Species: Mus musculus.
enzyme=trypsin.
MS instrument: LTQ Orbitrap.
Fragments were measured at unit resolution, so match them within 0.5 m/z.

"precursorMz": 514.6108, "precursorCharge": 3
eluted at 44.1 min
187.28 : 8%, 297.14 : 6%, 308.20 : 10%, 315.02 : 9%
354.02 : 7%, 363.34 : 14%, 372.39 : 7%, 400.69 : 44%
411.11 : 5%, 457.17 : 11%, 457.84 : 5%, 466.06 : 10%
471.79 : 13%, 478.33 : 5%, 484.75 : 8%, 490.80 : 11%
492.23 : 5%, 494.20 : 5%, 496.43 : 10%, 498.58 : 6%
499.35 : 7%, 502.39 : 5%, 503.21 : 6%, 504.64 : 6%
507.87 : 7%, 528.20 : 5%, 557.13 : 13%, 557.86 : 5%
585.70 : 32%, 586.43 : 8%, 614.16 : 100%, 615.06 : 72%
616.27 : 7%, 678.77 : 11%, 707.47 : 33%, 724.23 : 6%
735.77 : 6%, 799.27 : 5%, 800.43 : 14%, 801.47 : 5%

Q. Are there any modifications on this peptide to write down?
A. Yes, a heavy SILAC label on R16.

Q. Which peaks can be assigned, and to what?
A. 308.20 [y5++]; 800.43 [y7]; 457.17 [y8++]; 507.87 [y9++]; 557.13 [y10++]; 585.70 [y11++]; 614.16 [y12++]; 678.77 [y13++]; 707.47 [y14++]; 735.77 [y15++]; 528.20 [b7]; 799.27 [b10]; 297.14 [b4-H2O]; 354.02 [b5-H2O]; 411.11 [b6-H2O]; 315.02 [b4 or b8++]; 400.69 [b10++ or y7++]; 801.47 [y7 iso1]

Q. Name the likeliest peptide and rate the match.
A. AGGEGGVTLGQPHLSR(+6) [almost certain, 99%]

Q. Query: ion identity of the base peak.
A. At m/z 614.16: y12++, corresponding to the last 12 residues (GGVTLGQPHLSR), charge 2+.

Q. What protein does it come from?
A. Eukaryotic translation initiation factor 2 subunit 3, X-linked (Eif2s3x, Q9Z0N1), residues 2 to 17.

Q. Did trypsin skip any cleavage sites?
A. None.